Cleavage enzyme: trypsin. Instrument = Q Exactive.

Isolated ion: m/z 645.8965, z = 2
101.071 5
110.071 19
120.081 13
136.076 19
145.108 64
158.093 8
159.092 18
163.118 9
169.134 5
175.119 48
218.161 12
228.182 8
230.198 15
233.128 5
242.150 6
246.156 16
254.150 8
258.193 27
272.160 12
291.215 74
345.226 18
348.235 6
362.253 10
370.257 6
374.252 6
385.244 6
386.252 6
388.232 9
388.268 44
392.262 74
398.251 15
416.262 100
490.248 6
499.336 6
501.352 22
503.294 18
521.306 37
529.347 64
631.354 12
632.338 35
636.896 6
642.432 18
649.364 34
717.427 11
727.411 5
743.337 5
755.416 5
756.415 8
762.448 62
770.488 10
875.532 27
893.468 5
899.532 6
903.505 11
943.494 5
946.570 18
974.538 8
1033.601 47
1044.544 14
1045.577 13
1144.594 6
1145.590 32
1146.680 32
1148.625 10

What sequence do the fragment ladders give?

Precursor m/z 645.8965 at 2+ works out to 1289.778 Da neutral mass.

Reading from the C-terminal end, the y series starts at water plus a proton (19.018):
y1 291.215: +272.197 = K(+144.10)
y2 392.262: +101.047 = T
y3 521.306: +129.044 = E
y4 649.364: +128.058 = Q
y5 762.448: +113.084 = L/I
y6 875.532: +113.084 = L/I
y7 946.570: +71.038 = A
y8 1033.601: +87.031 = S
What remains between the final y ion and the whole peptide (MH+)? 257.18 = L/I with the terminal +144.10

Stepping through the b ions from the N-terminus, beginning from a proton (1.007):
b1 258.193: +257.186 = L/I with the terminal +144.10
b2 345.226: +87.033 = S
b3 416.262: +71.036 = A
b4 529.347: +113.085 = L/I
b5 642.432: +113.085 = L/I
b6 770.488: +128.056 = Q
b7 899.532: +129.044 = E
Difference between MH+ less water and the last b ion: 373.24 = a gap that could be K(+144.10) + T

The sequence assigned to this spectrum is [iTRAQ4plex]-LSALLQETK[iTRAQ4plex], and its computed mass is 1289.780 Da. The steps do not tell L from I, so the letters chosen there are not shown by the ladders.

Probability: 99%
Peak labels: y1 at 291.215, y2 at 392.262, y3 at 521.306, y4 at 649.364, y5 at 762.448, y6 at 875.532, y7 at 946.570, y8 at 1033.601, b1 at 258.193, b2 at 345.226, b3 at 416.262, b4 at 529.347, b5 at 642.432, b6 at 770.488, b7 at 899.532, y2-H2O at 374.252, y3-H2O at 503.294, y4-H2O at 631.354, y4-NH3 at 632.338, b3-H2O at 398.251, a1 at 230.198, a3 at 388.268, a4 at 501.352, precursor-H2O(2+) at 636.896, internal-LQ at 242.150, internal-SAL-H2O at 254.150, internal-SAL at 272.160, internal-SALL at 385.244, imm(Q) at 101.071, tag ion at 145.108